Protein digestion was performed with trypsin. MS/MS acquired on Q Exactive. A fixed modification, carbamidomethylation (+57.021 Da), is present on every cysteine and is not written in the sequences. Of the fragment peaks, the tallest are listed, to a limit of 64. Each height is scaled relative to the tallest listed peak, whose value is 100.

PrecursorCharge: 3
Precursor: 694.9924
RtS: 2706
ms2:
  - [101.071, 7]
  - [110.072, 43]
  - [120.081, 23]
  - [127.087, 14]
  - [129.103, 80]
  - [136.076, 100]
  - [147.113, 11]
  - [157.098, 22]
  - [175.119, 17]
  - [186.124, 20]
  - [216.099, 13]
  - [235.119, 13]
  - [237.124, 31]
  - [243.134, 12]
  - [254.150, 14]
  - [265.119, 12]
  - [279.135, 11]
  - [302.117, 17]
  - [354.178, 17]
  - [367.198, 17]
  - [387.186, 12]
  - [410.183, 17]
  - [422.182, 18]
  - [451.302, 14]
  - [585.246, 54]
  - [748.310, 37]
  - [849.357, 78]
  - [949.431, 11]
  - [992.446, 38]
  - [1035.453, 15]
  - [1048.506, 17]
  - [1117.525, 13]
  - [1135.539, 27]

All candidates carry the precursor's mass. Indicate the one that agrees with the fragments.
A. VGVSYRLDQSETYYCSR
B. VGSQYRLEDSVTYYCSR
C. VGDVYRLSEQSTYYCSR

B

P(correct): 99%
Assigned peaks: 101.071: imm(Q), 129.103: a2, 136.076: imm(Y), 157.098: b2, 175.119: y1, 216.099: int SQ, 237.124: int TY-28, 243.134: int LE, 265.119: int TY, 354.178: b4-18, 422.182: y3, 585.246: y4, 748.310: y5, 849.357: y6, 992.446: y16^2, 1035.453: y8, 1048.506: b9, 1117.525: b10-18, 1135.539: b10